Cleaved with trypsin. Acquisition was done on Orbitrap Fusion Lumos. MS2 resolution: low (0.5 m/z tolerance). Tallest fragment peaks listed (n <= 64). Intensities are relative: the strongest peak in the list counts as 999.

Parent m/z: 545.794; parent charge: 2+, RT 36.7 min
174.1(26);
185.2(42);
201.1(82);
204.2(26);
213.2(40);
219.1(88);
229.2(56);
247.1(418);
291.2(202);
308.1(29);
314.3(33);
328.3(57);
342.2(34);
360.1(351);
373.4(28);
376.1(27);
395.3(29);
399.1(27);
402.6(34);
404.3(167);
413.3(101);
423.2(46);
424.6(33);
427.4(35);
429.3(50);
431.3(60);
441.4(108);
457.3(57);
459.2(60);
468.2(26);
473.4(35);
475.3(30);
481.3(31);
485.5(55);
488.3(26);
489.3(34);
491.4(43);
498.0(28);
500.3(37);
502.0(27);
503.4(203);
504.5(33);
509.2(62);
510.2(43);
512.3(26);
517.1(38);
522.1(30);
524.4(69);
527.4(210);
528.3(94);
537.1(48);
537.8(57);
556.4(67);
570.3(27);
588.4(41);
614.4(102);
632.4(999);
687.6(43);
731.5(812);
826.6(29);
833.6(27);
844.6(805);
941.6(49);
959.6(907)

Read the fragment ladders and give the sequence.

Precursor: m/z 545.794; charge: 2+; neutral mass: 1089.573 Da.

y ions read from the C-terminal end; the starting point is water plus a proton (19.018):
y2 204.2: +185.2 = perhaps A + N, or G + K/Q (order unknown)
y3 291.2: +87.0 = S
y4 404.3: +113.1 = L/I
y5 503.4: +99.1 = V
y6 632.4: +129.0 = E
y7 731.5: +99.1 = V
y8 844.6: +113.1 = L/I
y9 959.6: +115.0 = D
End of the y ladder to MH+: 131.0 = M

b series, reading in from the N-terminus, initial value a proton (1.007):
b2 247.1: +246.1 = perhaps D + M, or F + V, or M(+15.99) + V (order unknown)
b3 360.1: +113.0 = L/I
b4 459.2: +99.1 = V
b5 588.4: +129.2 = E

From these steps alone: MDLVEVLS[gap 185.2]. Read L as L or I.

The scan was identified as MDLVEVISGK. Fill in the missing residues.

- GK: calculated 185.116, observed 185.2
Whole peptide: calculated 1089.574 Da, measured 1089.573.

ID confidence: very strong, 99%
Assignments:
| m/z | ion |
|---|---|
| 204.2 | y2+ |
| 219.1 | a2+ |
| 229.2 | b2-H2O+ |
| 247.1 | b2+ |
| 291.2 | y3+ |
| 342.2 | b3-H2O+ |
| 360.1 | b3+ |
| 404.3 | y4+ |
| 431.3 | a4+ |
| 441.4 | b4-H2O+ |
| 459.2 | b4+ |
| 503.4 | y5+ |
| 504.5 | y5+ isotope |
| 570.3 | b5-H2O+ |
| 588.4 | b5+ |
| 614.4 | y6-H2O+ |
| 632.4 | y6+ |
| 731.5 | y7+ |
| 826.6 | y8-H2O+ |
| 844.6 | y8+ |
| 941.6 | y9-H2O+ |
| 959.6 | y9+ |